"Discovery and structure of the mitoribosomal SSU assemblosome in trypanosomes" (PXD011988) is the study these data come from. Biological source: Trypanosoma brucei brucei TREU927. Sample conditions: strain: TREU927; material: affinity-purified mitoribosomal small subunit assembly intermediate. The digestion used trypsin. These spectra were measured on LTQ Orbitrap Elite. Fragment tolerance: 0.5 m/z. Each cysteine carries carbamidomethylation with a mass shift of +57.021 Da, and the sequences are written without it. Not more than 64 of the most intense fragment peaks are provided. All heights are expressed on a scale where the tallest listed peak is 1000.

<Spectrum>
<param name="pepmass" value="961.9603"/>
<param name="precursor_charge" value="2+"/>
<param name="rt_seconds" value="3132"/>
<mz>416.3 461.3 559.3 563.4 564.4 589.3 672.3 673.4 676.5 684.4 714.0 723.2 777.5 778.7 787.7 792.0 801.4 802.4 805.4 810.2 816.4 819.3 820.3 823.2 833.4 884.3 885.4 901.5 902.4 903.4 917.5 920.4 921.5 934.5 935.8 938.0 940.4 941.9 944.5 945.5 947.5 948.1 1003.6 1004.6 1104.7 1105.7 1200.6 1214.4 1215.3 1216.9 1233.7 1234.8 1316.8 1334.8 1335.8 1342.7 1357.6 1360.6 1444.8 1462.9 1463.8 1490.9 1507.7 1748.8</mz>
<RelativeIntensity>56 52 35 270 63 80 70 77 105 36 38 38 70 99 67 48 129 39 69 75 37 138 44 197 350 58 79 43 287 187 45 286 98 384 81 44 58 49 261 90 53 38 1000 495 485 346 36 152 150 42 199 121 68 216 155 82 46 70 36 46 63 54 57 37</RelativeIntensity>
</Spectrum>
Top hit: MEAEQTETPETLFQLR (prob. 99%)
Modifications: none; Elemental formula: C82H131N21O30S; Explained intensity: 65%; Backbone bonds with an ion: 10 of 15; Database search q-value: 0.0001; Neutral mass: 1921.906 Da; Residues whose order the peaks leave open: M1-E4, P9-E10, Q14-L15
Assignments: 416.3 y3+, 563.4 y4+, 676.5 y5+, 777.5 y6+, 1003.6 y8+, 1104.7 y9+, 1233.7 y10+, 1334.8 y11+, 1462.9 y12+, 461.3 b4+, 589.3 b5+, 819.3 b7+, 920.4 b8+, 1360.6 b12+, 1507.7 b13+, 1748.8 b15+, 1316.8 y11-H2O+, 1444.8 y12-H2O+, 823.2 y14-H2O++, 672.3 b6-H2O+, 673.4 b6-NH3+, 801.4 b7-H2O+, 902.4 b8-H2O+, 1342.7 b12-H2O+, 564.4 y4+ isotope, 820.3 b7+ isotope, 921.5 b8+ isotope, 1004.6 y8+ isotope, 1105.7 y9+ isotope, 1234.8 y10+ isotope, 1335.8 y11+ isotope